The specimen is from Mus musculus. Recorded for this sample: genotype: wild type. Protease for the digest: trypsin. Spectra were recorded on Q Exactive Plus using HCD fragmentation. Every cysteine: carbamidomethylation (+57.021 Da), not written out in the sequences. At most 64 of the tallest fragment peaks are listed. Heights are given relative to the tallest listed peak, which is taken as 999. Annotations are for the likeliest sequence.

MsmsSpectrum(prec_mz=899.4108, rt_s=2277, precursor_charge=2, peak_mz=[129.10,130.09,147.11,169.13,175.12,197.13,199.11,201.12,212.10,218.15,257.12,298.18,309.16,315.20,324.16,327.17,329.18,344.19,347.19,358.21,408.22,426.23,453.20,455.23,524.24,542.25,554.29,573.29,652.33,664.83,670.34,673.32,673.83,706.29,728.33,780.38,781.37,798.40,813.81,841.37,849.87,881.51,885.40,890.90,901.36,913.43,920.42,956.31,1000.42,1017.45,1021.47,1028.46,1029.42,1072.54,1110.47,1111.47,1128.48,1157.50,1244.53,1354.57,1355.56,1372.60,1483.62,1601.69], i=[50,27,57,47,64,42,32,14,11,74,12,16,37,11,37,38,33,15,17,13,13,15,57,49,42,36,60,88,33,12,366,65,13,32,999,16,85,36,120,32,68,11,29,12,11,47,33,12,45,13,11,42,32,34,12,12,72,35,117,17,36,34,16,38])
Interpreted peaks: 129.10 y1-H2O | 130.09 y1-NH3 | 147.11 y1 | 169.13 a2 | 197.13 b2 | 199.11 internal PT | 201.12 y2-NH3 | 218.15 y2 | 257.12 internal QQ | 298.18 b3 | 309.16 internal PTQ-H2O | 324.16 internal PPE | 327.17 internal PTQ | 329.18 y3-H2O | 347.19 y3 | 408.22 b4-H2O | 426.23 b4 | 453.20 internal PPEE | 455.23 internal PTQQ | 524.24 internal PPEEA | 554.29 b5 | 573.29 y5 | 652.33 y6-H2O | 670.34 y6 | 780.38 y7-H2O | 781.37 y7-NH3 | 798.40 y7 | 841.37 y15-NH3^2 | 849.87 y15^2 | 885.40 b8 | 890.90 prec-NH3^2 | 913.43 y8 | 1000.42 b9 | 1028.46 y9 | 1110.47 b10-H2O | 1111.47 b10-H2O M+1 | 1128.48 b10 | 1157.50 y10 | 1244.53 y11 | 1354.57 y12-H2O | 1355.56 y12-NH3 | 1372.60 y12 | 1483.62 y13-NH3 | 1601.69 y14
Ranking: {"VPTQQSEDDQPPEEAK": "high, 99%"}
Modifications: none
Elemental formula: C74H116N20O32
Precursor mass error: +0.3 ppm
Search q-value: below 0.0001
Taxon: Mus musculus
Neutral mass: 1796.807 Da